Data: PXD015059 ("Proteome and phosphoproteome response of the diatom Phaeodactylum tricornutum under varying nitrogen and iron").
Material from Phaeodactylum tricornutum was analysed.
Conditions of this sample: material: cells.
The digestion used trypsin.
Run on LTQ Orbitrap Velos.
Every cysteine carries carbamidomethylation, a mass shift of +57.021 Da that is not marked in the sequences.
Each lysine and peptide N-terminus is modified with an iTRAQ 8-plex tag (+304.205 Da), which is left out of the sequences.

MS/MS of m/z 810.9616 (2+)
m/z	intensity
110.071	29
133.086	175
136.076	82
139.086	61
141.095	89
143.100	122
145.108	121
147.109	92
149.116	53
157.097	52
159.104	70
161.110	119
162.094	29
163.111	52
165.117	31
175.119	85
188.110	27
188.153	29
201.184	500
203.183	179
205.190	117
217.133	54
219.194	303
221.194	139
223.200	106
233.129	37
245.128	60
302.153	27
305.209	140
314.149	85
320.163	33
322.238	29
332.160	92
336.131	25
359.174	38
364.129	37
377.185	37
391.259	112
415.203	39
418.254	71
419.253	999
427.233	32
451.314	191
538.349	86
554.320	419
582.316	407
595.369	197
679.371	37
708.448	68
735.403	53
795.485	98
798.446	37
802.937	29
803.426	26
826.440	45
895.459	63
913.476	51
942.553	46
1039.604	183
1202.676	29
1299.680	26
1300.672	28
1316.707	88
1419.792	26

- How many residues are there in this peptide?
  9 amino acid residues.

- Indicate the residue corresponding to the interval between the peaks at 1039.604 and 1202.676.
  The gap equals 163.072 and corresponds to tyrosine (Y), which has a residue mass of 163.063.

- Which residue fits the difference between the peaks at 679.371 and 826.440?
  It works out to 147.069, which fits phenylalanine (F) (residue mass 147.068).

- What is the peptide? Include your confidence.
  NYPFSLGSK, probability 0.99

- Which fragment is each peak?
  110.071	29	unknown
133.086	175	unknown
136.076	82	immonium Y
139.086	61	unknown
141.095	89	unknown
143.100	122	unknown
145.108	121	unknown
147.109	92	unknown
149.116	53	unknown
157.097	52	unknown
159.104	70	unknown
161.110	119	unknown
162.094	29	unknown
163.111	52	unknown
165.117	31	unknown
175.119	85	unknown
188.110	27	unknown
188.153	29	unknown
201.184	500	unknown
203.183	179	unknown
205.190	117	unknown
217.133	54	PF-CO internal
219.194	303	unknown
221.194	139	unknown
223.200	106	unknown
233.129	37	unknown
245.128	60	PF internal
302.153	27	unknown
305.209	140	cleaved tag
314.149	85	PFS-H2O internal
320.163	33	unknown
322.238	29	unknown
332.160	92	PFS internal
336.131	25	unknown
359.174	38	unknown
364.129	37	unknown
377.185	37	unknown
391.259	112	a1
415.203	39	unknown
418.254	71	unknown
419.253	999	b1
427.233	32	unknown
451.314	191	y1
538.349	86	y2
554.320	419	a2
582.316	407	b2
595.369	197	y3
679.371	37	b3
708.448	68	y4
735.403	53	unknown
795.485	98	y5
798.446	37	a4
802.937	29	unknown
803.426	26	unknown
826.440	45	b4
895.459	63	b5-H2O
913.476	51	b5
942.553	46	y6
1039.604	183	y7
1202.676	29	y8
1299.680	26	unknown
1300.672	28	unknown
1316.707	88	unknown
1419.792	26	unknown

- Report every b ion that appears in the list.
  b1, b2, b3, b4 and b5.

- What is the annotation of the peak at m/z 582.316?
  Ion b2 is the peak at m/z 582.316: the first 2 residues (NY), charge 1+.

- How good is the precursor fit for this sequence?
  The theoretical m/z is 810.9639, which gives an error of -2.8 ppm.